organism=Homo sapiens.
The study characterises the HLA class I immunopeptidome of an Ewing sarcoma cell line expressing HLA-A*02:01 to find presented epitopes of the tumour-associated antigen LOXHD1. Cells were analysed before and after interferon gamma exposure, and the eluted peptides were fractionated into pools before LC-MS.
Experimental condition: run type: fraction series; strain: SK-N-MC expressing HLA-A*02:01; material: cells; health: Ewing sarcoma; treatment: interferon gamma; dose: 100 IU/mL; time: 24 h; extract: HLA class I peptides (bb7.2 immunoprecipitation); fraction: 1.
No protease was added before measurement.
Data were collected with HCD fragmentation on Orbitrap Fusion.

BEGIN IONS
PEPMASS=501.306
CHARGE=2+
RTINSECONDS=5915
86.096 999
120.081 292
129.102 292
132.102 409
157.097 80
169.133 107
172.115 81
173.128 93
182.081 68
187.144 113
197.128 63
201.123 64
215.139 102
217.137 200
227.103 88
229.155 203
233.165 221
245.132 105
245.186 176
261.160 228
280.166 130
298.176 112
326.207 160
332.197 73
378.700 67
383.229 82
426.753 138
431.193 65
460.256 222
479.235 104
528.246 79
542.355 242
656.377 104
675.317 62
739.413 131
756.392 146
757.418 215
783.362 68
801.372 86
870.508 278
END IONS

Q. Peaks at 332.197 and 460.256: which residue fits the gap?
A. Difference 128.059, in line with glutamine (Q) (residue mass 128.059).

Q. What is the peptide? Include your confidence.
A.
#1 FLAQPVTLL (confidence 99%)

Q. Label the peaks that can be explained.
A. 86.10 imm L/I | 120.08 imm F | 132.10 y1 | 169.13 internal-PV-CO | 173.13 internal-VT-CO | 187.14 internal-TL-CO | 197.13 internal-PV | 201.12 internal-VT | 215.14 internal-TL | 233.17 a2 | 245.19 y2 | 261.16 b2 | 280.17 internal-PVT-H2O | 298.18 internal-PVT | 332.20 b3 | 460.26 b4 | 542.36 y5 | 656.38 b6 | 739.41 b7-H2O | 757.42 b7 | 870.51 b8

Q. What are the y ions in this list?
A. y1, y2 and y5.

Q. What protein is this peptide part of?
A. Treacle protein (TCOF1, Q13428), residues 39 to 47.

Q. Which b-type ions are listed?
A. b2, b3, b4, b6, b7 and b8.

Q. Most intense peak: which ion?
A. For m/z 86.096, the assignment is imm L/I: the immonium ion of leucine or isoleucine.